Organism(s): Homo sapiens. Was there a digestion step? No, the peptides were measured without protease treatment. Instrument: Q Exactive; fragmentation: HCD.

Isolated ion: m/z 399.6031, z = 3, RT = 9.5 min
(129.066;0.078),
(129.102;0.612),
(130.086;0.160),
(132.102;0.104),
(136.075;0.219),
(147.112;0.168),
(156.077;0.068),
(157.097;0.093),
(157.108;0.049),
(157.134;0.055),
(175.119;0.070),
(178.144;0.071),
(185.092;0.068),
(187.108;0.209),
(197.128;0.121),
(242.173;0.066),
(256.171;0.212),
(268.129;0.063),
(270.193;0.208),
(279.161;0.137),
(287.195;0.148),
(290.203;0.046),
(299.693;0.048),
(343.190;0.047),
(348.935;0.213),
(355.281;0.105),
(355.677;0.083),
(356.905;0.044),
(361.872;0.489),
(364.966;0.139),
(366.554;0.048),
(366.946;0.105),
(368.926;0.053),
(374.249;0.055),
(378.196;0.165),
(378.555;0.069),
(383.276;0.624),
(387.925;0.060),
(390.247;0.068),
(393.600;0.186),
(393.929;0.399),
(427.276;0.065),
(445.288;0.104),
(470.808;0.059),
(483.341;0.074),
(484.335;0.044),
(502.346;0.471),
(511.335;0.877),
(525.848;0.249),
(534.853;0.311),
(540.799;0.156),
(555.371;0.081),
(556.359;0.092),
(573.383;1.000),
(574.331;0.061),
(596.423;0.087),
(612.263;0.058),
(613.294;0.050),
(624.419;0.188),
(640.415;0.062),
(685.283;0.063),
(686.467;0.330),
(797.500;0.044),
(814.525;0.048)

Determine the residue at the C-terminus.
That is lysine (K).

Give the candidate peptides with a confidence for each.
RLIQIAARKK (0.99)

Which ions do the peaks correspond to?
  129.102 y1-H2O
  130.086 y1-NH3
  147.112 y1
  256.171 b4 2+
  270.193 b2
  287.195 y5 2+
  355.281 a3
  383.276 b3
  393.600 p-H2O 3+
  393.929 p-NH3 3+
  427.276 AARK internal
  483.341 a4
  484.335 y4-H2O
  502.346 y4
  511.335 b4
  525.848 b9 2+
  556.359 y5-NH3
  573.383 y5
  596.423 a5
  624.419 b5
  686.467 y6
  797.500 y7-NH3
  814.525 y7

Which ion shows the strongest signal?
The peak at m/z 573.383 belongs to y5, i.e. the last 5 residues (AARKK), charge 1+.